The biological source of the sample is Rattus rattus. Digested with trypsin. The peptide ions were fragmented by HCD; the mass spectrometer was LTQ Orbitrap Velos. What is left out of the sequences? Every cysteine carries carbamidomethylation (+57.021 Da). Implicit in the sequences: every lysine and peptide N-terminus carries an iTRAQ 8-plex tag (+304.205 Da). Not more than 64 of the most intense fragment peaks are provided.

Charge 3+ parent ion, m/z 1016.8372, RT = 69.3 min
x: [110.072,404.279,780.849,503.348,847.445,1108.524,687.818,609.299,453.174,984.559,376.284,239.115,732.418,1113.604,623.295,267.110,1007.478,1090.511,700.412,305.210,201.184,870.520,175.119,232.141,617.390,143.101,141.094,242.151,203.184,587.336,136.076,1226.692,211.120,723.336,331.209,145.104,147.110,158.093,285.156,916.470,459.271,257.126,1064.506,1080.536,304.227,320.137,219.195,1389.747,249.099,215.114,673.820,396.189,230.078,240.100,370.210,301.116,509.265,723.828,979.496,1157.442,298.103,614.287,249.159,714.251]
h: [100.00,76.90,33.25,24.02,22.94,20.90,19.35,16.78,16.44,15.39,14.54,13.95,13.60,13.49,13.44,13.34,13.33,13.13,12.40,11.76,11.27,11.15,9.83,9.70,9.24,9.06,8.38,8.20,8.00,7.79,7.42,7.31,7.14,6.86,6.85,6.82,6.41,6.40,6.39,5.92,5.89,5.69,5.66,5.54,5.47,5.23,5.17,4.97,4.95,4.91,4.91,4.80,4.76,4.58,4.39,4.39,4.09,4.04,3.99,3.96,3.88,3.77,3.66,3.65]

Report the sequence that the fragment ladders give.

Given a precursor m/z of 1016.8372 and a charge of 3+, the neutral mass equals 3047.490 Da.

y ladder, starting at 19.018 for water plus a proton, read from the C-terminus:
y1 175.119: +156.101 = R
y2 232.141: +57.022 = G
y3 331.209: +99.068 = V
y4 459.271: +128.062 = Q
y6 700.412: +241.141 = a gap that fits L/I + Q (order open)
y8 870.520: +170.108 = a gap that fits A + V, or G + L/I (order open)
y9 984.559: +114.039 = N
y10 1113.604: +129.045 = E
y11 1226.692: +113.088 = L/I
y12 1389.747: +163.055 = Y
From the last y ion to the whole peptide (MH+): 1658.75 = a stretch that the mass alone does not identify

From the N-terminus, the b series, with one proton (1.007) as its origin:
b1 404.279: +403.272 = V with the terminal +304.21
b2 503.348: +99.069 = V
b3 617.390: +114.042 = N
b4 732.418: +115.028 = D
b5 847.445: +115.027 = D
b6 1007.478: +160.033 = C(+57.02)
b7 1108.524: +101.046 = T

Joining the ladders at b 1108.524 and y 1389.747: 551.23 = a stretch that the mass alone does not identify

That gives VVNDDCT[551.23 Da]YLEN[170.108 Da][241.141 Da]QVGR; these steps do not settle the rest. L stands for leucine or isoleucine, which have the same mass.

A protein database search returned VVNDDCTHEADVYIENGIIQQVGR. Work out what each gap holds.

The gap of 551.23 is HEADV, calculated 551.234.
The gap of 170.108 is GI, calculated 170.106.
The gap of 241.141 is IQ, calculated 241.143.
Its calculated mass is 3047.493 Da, and the precursor gives 3047.490.

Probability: 99%
Assignments:
175.12,y1+ +R
232.14,y2+ +G
331.21,y3+ +V
459.27,y4+ +Q
700.41,y6+ +IQ
870.52,y8+ +GI
984.56,y9+ +N
1113.60,y10+ +E
1226.69,y11+ +I
1389.75,y12+ +Y
404.28,b1+ +V
503.35,b2+ +V
617.39,b3+ +N
732.42,b4+ +D
847.45,b5+ +D
1007.48,b6+ +C
1108.52,b7+ +T
623.30,b8++ +H
687.82,b9++ +E
723.34,b10++ +A
780.85,b11++ +D
158.09,y1-NH3+
215.11,y2-NH3+
1090.51,b7-H2O+
614.29,b8-H2O++
376.28,a1+
979.50,a6+
1080.54,a7+
211.12,int TH-CO
230.08,int ND
239.12,int TH
242.15,int IQ
249.10,int HE-H2O
257.13,int QQ
267.11,int HE
285.16,int NGI
301.12,int ENG
370.21,int IQQ
453.17,int HEAD
110.07,immonium H
136.08,immonium Y
305.21,intact tag
723.83,b10++ 13C